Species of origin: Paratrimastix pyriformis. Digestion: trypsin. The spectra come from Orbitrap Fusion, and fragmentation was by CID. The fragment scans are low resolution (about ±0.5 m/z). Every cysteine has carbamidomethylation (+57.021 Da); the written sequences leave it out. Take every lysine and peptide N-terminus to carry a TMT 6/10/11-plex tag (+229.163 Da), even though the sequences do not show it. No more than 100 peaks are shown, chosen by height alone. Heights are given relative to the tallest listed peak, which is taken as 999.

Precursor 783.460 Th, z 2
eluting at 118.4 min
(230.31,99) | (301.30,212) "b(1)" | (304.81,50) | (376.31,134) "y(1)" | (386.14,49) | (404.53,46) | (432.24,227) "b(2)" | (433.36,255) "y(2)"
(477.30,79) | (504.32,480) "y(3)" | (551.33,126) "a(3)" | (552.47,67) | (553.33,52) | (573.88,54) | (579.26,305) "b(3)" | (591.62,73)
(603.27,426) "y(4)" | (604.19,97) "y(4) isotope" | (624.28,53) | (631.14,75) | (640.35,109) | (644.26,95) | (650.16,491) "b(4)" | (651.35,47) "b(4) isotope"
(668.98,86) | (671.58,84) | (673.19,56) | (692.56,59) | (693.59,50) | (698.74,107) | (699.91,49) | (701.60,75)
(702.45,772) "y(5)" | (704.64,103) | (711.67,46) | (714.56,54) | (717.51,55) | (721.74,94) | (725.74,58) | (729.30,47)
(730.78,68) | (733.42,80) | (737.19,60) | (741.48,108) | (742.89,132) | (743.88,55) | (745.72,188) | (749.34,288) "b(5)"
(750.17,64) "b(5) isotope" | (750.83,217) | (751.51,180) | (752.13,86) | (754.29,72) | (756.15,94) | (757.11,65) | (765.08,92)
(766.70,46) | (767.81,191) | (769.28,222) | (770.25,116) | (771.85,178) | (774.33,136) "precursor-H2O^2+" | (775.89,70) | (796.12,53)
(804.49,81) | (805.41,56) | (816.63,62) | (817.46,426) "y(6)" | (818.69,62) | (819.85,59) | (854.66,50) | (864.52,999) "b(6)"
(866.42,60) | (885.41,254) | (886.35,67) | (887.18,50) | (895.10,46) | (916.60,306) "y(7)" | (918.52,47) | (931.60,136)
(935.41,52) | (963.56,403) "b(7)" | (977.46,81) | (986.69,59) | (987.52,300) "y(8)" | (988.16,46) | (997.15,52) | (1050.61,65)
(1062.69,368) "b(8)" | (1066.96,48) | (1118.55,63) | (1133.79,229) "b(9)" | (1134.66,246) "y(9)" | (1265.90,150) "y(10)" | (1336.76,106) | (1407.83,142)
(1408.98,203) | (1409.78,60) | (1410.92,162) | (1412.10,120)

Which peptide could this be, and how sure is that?
AMFAVDVVAGK
Reliability: 0.99
Other possibilities: n/a

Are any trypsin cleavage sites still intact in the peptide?
None.

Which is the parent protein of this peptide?
PARP catalytic domain-containing protein (PAPYR_2621, A0ABQ8UPR1), residues 639 to 649.

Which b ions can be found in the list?
b1, b2, b3, b4, b5, b6, b7, b8 and b9.

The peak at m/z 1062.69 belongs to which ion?
m/z 1062.69 is identified as b(8), representing the first 8 residues (AMFAVDVV), charge 1+.